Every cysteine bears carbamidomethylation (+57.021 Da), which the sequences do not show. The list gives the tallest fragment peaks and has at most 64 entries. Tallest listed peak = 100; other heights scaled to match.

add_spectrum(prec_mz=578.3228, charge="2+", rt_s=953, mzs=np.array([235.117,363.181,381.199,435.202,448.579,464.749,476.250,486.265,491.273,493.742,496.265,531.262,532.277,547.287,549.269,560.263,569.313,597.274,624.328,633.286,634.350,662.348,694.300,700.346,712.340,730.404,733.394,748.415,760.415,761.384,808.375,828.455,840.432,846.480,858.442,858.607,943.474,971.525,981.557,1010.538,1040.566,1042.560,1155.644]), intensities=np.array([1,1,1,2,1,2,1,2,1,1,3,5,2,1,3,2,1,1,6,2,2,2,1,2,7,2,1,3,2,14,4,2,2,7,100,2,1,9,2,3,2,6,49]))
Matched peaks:
internal PH	235.117
y6^2	381.199
y8^2	486.265
b9-18^2	496.265
prec-18^2	569.313
y5	624.328
internal PHQSVY	712.340
y6	761.384
y7-18	840.432
b8	846.480
y7	858.442
y8	971.525
y9	1042.560
prec	1155.644
Ranked matches:
1) LALPHQSVYK (firm, 99%)
Modifications: none | Chemical formula: C54H86N14O14 | Mass error: -11.9 ppm | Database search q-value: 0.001 | Source protein: ATP synthase subunit delta, mitochondrial (PDIGIT_LOCUS7522, A0A9W4XVF5) | Residues: 83-92 | Taxon: Periconia digitata | Measured neutral mass: 1154.631 Da | Specificity: one end was not made by the enzyme | Stretches of unproven order: Q6-V8, Y9-K10

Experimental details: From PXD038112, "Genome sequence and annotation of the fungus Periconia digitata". The origin of the sample is Periconia digitata. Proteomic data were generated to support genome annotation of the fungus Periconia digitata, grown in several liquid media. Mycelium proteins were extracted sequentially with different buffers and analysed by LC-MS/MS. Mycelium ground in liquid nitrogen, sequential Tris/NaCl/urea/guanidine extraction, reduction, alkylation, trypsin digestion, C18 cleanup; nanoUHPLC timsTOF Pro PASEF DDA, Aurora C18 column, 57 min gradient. Recorded for this sample: strain: Y3 (CNCM I-4278); material: mycelium. Proteins were proteolysed with trypsin. The data come from timsTOF Pro.